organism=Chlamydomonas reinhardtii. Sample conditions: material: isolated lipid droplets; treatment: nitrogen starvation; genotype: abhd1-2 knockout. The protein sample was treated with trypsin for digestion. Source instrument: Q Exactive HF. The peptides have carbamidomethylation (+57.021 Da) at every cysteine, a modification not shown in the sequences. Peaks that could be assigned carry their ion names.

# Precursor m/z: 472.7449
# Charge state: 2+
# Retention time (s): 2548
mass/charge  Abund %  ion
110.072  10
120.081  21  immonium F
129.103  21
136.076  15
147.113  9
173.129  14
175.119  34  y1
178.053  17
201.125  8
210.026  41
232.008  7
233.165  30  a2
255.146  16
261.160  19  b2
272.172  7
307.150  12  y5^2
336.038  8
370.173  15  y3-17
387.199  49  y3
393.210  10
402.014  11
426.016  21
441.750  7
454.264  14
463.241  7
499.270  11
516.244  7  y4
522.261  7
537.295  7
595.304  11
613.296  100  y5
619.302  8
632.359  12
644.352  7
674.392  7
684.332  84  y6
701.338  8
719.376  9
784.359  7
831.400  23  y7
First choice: LFAPEPDR [confident]
PTMs: none | Chemical formula: C43H65N11O13 | Calculated mass: 943.4763 Da | Bond coverage: 6 of 7 | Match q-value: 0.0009 | Taxon: Chlamydomonas reinhardtii